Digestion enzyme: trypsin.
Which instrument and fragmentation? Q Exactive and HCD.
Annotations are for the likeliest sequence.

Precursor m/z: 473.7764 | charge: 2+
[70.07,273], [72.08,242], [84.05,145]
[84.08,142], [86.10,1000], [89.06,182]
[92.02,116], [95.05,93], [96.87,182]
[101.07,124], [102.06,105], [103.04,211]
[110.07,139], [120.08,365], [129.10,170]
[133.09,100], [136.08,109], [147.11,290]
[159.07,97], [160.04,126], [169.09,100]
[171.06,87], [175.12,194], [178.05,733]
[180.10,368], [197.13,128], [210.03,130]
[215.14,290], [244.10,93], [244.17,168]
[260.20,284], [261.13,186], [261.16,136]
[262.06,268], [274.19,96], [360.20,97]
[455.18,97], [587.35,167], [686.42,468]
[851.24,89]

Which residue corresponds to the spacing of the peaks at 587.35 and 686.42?
The distance between the peaks is 99.07, which fits the residue mass of valine (V), 99.07.

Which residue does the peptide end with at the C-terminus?
Arginine [R].

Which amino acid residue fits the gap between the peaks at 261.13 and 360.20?
The distance between the peaks is 99.07, which fits the residue mass of valine (V), 99.07.

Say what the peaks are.
72.08  Imm-V
84.05  Imm-E-H2O
86.10  Imm-L/I
102.06  Imm-E
175.12  y1+
197.13  b2-CH4SO+
261.13  b2+
274.19  y2+
360.20  b3+
587.35  y5+
686.42  y6+

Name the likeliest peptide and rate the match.
IM[Oxidation]VLAEVR
Confidence: probable